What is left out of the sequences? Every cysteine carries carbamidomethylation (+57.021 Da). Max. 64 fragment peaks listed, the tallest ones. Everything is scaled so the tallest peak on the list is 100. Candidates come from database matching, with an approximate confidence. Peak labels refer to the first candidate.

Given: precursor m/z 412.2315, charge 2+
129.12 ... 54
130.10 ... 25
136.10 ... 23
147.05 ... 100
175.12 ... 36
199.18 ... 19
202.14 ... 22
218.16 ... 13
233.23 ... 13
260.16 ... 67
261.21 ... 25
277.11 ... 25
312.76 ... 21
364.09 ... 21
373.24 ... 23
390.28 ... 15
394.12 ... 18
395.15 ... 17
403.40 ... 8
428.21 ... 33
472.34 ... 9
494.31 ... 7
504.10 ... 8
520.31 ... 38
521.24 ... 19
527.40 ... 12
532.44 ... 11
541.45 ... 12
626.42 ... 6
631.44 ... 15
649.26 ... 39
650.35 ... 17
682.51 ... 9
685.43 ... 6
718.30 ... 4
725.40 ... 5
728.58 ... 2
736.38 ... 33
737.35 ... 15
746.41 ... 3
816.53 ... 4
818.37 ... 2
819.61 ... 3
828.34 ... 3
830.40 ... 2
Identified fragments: 260.16 y2+ +LK; 373.24 y3+ +I; 520.31 y4+ +F; 649.26 y5+ +E; 736.38 y6+ +S; 175.12 b2+ +SS; 129.12 y1-H2O+; 631.44 y5-H2O+; 718.30 y6-H2O+; 147.05 y1+ or a2+; 403.40 parent-H2O++; 650.35 y5+ iso1; 737.35 y6+ iso1
Proposed sequence: SSEFILK
Chance of being right: 0.99
PTMs: none
Formula: C38H62N8O12
Share of listed intensity explained: 52%
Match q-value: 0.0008
Source protein: Fatty-acid amide hydrolase 2-B (faah2b, Q05AM4)
Residues: 418-424
Organism: Danio rerio
Residues the ladder does not order: L6-K7

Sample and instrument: The sample comes from Danio rerio. Proteins were cut into peptides with trypsin. Acquired on LTQ Orbitrap with HCD. Fragment masses are of low resolution, good to about 0.5 m/z.